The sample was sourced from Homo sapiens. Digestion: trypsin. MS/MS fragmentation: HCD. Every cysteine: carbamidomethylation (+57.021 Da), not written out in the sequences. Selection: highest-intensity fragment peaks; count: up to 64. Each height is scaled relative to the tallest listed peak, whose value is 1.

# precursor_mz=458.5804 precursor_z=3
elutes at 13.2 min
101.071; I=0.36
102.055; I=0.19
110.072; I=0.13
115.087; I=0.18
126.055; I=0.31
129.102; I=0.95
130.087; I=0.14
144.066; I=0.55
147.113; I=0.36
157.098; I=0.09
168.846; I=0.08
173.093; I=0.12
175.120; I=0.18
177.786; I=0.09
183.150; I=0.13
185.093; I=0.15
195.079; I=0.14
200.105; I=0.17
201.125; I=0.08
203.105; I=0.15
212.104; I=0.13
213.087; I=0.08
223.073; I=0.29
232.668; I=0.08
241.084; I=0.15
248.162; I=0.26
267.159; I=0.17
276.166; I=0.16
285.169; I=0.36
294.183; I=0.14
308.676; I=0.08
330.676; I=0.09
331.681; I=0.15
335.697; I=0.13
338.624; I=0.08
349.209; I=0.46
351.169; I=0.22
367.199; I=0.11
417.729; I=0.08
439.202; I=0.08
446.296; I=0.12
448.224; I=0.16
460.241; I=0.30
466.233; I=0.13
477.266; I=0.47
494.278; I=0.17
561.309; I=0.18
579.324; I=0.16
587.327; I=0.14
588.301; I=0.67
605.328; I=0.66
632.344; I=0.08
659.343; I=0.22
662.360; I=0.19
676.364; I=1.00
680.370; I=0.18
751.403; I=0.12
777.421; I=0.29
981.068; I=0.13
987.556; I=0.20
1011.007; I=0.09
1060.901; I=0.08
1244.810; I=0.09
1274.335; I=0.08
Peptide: (ac)-ESKPLTAQQTTK [99%]
Modifications: acetylation on the N-terminus
Formula: C58H100N16O22
Theoretical neutral mass: 1372.7198 Da
Error: -0.3 ppm
Protein's organism: Homo sapiens
Measured neutral mass: 1372.719 Da
Stretches of unproven order: E1-K3, P4-L5
Interpreted peaks:
101.071; I=0.36 Imm-Q
102.055; I=0.19 Imm-E
110.072; I=0.13 ?
115.087; I=0.18 ?
126.055; I=0.31 ?
129.102; I=0.95 y1-H2O
130.087; I=0.14 y1-NH3
144.066; I=0.55 a1
147.113; I=0.36 y1
157.098; I=0.09 ?
168.846; I=0.08 ?
173.093; I=0.12 int(TA)
175.120; I=0.18 ?
177.786; I=0.09 ?
183.150; I=0.13 ?
185.093; I=0.15 b3-H2O 2+
195.079; I=0.14 ?
200.105; I=0.17 int(AQ)
201.125; I=0.08 ?
203.105; I=0.15 int(TT)
212.104; I=0.13 ?
213.087; I=0.08 ?
223.073; I=0.29 ?
232.668; I=0.08 ?
241.084; I=0.15 b2-H2O
248.162; I=0.26 y2
267.159; I=0.17 ?
276.166; I=0.16 ?
285.169; I=0.36 ?
294.183; I=0.14 ?
308.676; I=0.08 ?
330.676; I=0.09 ?
331.681; I=0.15 ?
335.697; I=0.13 ?
338.624; I=0.08 ?
349.209; I=0.46 y3
351.169; I=0.22 ?
367.199; I=0.11 ?
417.729; I=0.08 ?
439.202; I=0.08 ?
446.296; I=0.12 ?
448.224; I=0.16 ?
460.241; I=0.30 y4-NH3
466.233; I=0.13 b4-H2O
477.266; I=0.47 y4
494.278; I=0.17 y9 2+
561.309; I=0.18 ?
579.324; I=0.16 b5-H2O
587.327; I=0.14 ?
588.301; I=0.67 y5-NH3
605.328; I=0.66 y5
632.344; I=0.08 ?
659.343; I=0.22 y6-NH3
662.360; I=0.19 ?
676.364; I=1.00 y6
680.370; I=0.18 b6-H2O
751.403; I=0.12 b7-H2O
777.421; I=0.29 y7
981.068; I=0.13 ?
987.556; I=0.20 y9
1011.007; I=0.09 ?
1060.901; I=0.08 ?
1244.810; I=0.09 ?
1274.335; I=0.08 ?